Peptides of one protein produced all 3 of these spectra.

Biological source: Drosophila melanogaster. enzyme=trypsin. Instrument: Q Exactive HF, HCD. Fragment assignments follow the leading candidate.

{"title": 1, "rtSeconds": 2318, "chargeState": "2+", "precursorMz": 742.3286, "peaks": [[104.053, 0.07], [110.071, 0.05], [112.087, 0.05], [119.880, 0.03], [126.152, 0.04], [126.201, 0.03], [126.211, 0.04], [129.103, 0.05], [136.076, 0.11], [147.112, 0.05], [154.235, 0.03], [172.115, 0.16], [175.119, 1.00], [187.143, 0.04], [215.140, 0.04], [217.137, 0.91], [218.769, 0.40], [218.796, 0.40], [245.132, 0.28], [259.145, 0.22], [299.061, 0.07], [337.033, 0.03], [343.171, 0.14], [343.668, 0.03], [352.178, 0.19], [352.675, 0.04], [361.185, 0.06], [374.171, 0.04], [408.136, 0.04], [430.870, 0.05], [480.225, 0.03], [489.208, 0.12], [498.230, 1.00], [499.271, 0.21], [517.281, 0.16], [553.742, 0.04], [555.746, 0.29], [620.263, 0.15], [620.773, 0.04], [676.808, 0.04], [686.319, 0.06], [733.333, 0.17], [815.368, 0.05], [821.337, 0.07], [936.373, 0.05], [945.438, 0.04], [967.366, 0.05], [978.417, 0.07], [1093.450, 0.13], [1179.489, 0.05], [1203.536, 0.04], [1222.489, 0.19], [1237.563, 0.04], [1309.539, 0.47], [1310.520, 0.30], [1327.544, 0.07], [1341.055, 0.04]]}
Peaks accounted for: y1 +R = 175.119, y3 +AD = 361.185, y4 +R = 517.281, y6 2+ +AD = 352.178, y8 2+ +YE = 498.230, y9 2+ +D = 555.746, y10 2+ +E = 620.263, y11 2+ +I = 676.808, b2 +MI = 245.132, b3 +E = 374.171, b4 +D = 489.208, b8 = 967.366, b11 +RAD = 1309.539, y3-H2O = 343.171, y4-H2O = 499.271, y6-NH3 = 686.319, y6-NH3 2+ = 343.668, y7-NH3 = 815.368, y8-NH3 = 978.417, y9-NH3 = 1093.450, y10-NH3 = 1222.489, a2 = 217.137, p-H2O 2+ = 733.333, imm. M = 104.053, imm. R-NH3 = 112.087, imm. Y = 136.076
Best candidate: MIEDYEADRADR (confident)

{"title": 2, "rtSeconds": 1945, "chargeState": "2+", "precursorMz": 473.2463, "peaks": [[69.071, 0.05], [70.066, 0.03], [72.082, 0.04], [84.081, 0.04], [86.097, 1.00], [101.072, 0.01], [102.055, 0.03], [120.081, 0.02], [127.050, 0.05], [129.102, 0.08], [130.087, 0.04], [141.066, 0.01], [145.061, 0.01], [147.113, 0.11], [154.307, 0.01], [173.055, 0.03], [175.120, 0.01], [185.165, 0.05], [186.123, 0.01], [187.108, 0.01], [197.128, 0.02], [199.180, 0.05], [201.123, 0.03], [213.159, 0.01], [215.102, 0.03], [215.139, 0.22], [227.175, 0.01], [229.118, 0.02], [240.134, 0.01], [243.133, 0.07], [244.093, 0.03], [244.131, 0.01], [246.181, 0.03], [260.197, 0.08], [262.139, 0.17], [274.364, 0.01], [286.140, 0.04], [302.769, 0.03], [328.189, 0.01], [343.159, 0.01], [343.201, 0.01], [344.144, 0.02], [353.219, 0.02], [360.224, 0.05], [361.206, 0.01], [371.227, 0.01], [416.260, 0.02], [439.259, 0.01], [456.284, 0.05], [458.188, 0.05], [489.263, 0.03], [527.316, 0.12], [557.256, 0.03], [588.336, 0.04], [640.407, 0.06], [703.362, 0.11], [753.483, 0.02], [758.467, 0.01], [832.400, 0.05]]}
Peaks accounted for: y1 +K = 147.113, y2 +V = 246.181, y3 +N = 360.224, y4 +E = 489.263, y5 +V = 588.336, y6 +D = 703.362, y7 +E = 832.400, b2 +IE = 243.133, y1-H2O = 129.102, y1-NH3 = 130.087, y3-NH3 = 343.201, a2 = 215.139, internal DV-CO = 187.108, internal VE-CO = 201.123, internal DV = 215.102, internal VE = 229.118, internal EN = 244.093, internal VEN = 343.159, internal EDV = 344.144, internal DVEN = 458.188, imm. V = 72.082, imm. K-NH3 = 84.081, imm. L/I = 86.097, imm. E = 102.055
Best candidate: IEDVENVK (confident)

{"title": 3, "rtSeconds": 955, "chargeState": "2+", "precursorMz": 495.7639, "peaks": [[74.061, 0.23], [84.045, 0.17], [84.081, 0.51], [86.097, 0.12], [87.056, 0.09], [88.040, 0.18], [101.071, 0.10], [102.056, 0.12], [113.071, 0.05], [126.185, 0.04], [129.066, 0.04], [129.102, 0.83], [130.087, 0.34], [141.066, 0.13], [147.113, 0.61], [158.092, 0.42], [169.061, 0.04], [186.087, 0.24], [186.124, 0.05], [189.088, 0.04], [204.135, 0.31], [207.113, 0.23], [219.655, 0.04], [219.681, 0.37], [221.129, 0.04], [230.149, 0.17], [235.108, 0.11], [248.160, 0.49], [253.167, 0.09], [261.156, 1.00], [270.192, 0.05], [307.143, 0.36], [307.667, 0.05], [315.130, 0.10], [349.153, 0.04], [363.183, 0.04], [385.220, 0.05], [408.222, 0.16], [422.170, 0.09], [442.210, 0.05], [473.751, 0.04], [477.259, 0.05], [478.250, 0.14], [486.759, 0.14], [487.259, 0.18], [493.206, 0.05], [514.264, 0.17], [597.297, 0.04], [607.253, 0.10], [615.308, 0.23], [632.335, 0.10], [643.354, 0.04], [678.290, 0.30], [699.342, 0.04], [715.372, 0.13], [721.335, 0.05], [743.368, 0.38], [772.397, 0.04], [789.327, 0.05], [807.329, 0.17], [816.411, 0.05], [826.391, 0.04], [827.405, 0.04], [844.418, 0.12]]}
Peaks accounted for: y1 +K = 147.113, y2 +T = 248.160, y6 = 721.335, b2 +IR = 270.192, b3 +D = 385.220, b4 +E = 514.264, b5 +T = 615.308, b6 +Q = 743.368, b7 +T = 844.418, y1-H2O = 129.102, y1-NH3 = 130.087, y2-H2O = 230.149, b2-NH3 = 253.167, b5-H2O = 597.297, b6-H2O 2+ = 363.183, a6 = 715.372, p-H2O 2+ = 486.759, imm. T = 74.061, imm. E-H2O = 84.045, imm. K-NH3 = 84.081, imm. L/I = 86.097, imm. D = 88.040, imm. Q = 101.071, imm. E = 102.056
Best candidate: IRDETQTK (confident)
Probable second peptide in the scan: NAEANADC(+57.02)K (2+), giving b2 = 186.087, y2 = 307.143, b3 = 315.130, y3 = 422.170, y4 = 493.206, y5 = 607.253, y6 = 678.290, y7 = 807.329

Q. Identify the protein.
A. Drosophila dodeca-satellite protein 1 (Dp1, Q9U982).

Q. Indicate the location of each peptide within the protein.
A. IRDETQTK (622-629), MIEDYEADRADR (1058-1069), IEDVENVK (1198-1205).

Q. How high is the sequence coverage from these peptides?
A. Coverage 2% (28/1301 residues).